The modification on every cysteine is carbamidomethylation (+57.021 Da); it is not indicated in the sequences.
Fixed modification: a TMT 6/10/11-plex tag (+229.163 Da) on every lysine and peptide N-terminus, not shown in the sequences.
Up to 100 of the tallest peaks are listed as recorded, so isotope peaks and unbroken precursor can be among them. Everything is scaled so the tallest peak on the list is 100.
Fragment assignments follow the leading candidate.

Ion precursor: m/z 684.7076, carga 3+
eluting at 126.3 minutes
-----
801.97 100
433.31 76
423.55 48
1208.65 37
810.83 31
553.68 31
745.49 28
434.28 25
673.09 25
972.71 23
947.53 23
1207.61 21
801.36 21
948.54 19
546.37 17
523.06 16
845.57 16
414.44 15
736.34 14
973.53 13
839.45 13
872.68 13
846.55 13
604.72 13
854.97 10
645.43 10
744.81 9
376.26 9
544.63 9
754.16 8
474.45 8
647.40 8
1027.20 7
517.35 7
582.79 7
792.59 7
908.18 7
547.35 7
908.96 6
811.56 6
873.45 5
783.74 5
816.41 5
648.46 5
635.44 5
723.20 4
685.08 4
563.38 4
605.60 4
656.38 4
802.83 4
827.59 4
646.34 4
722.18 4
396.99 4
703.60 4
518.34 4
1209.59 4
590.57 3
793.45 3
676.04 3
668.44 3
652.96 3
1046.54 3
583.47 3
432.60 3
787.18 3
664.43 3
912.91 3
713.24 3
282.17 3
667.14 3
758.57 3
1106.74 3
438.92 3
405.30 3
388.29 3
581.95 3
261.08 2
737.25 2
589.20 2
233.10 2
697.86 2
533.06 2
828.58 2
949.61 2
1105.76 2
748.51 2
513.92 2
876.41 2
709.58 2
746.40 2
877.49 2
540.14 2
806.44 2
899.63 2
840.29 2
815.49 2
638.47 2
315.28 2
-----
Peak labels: 376.26: y1, 433.31: y2, 546.37: y3, 647.40: y4, 748.51: y5, 845.57: y6, 423.55: y6++, 1105.76: y8, 553.68: y8++, 745.49: y12++, 563.38: b3, 876.41: b6, 947.53: b7, 474.45: b7++, 523.06: b8++, 1207.61: b9, 604.72: b9++, 754.16: b12++, 810.83: b13++, 827.59: y6-H2O, 801.36: b13-H2O++, 388.29: a2, 434.28: y2 isotope, 547.35: y3 isotope
Peptide: EGFPTDAPYPTTLGK, confident, 99%
Formula: C89[13C]8H148N18[15N]2O28; Error: +1.4 ppm; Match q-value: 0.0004; Order not shown by the fragments: E1-F3, P4-D6

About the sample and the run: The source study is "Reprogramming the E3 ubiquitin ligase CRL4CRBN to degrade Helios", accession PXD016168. The sample was sourced from Homo sapiens. The digestion used trypsin. Setup: Orbitrap Fusion Lumos, CID. Fragment m/z values are accurate only to about 0.5.